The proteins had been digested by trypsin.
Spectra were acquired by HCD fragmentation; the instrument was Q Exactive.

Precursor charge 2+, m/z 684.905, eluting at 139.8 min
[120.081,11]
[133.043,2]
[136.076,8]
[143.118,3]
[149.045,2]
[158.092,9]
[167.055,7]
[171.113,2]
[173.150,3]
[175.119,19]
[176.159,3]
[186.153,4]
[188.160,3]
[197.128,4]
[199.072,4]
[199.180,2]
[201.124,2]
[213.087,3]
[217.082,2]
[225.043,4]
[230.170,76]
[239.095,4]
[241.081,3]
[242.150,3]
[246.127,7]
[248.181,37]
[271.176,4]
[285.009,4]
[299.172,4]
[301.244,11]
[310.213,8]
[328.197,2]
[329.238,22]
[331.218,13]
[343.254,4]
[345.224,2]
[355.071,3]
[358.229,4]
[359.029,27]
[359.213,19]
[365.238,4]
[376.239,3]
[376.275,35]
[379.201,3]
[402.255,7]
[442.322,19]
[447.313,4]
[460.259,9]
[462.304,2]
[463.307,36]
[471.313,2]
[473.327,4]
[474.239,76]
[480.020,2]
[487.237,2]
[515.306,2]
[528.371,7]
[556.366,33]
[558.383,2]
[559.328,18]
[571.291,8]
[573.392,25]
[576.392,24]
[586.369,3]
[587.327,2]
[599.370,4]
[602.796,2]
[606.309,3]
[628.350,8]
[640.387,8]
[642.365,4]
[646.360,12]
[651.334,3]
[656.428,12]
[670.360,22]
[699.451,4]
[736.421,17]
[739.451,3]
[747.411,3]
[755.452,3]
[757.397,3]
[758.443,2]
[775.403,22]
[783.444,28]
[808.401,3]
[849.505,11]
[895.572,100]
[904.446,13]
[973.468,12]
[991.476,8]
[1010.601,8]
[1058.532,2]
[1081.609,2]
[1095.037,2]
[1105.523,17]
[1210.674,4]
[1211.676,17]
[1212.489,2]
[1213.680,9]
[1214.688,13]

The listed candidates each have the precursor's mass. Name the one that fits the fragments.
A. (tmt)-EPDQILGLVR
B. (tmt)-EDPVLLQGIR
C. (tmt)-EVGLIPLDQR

B, peptide (tmt)-EDPVLLQGIR.

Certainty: 99%
Annotated peaks:
y1 +R: 175.119
y3 +GI: 345.224
y5 +LQ: 586.369
y6 +L: 699.451
y8 +PV: 895.572
y9 +D: 1010.601
b1 +(tmt)-E: 359.213
b2 +D: 474.239
b3 +P: 571.291
b4 +V: 670.360
b5 +L: 783.444
b8 +LQG: 1081.609
y1-NH3: 158.092
y2-NH3: 271.176
y3-NH3: 328.197
a1: 331.218
a4: 642.365
a5: 755.452
internal LQG: 299.172
internal PVL: 310.213
cleaved tag: 230.170
Probable second peptide in the scan: (tmt)-ETVSEESNVLC(cam)LSK(tmt)/3 at m/z 685.04, with y1 376.275, b2 460.259, y2 463.307, b3 559.328, y3 576.392, b4 646.360, y4 736.421, b5 775.403, y5 849.505, b6 904.446, b7 991.476, b8 1105.523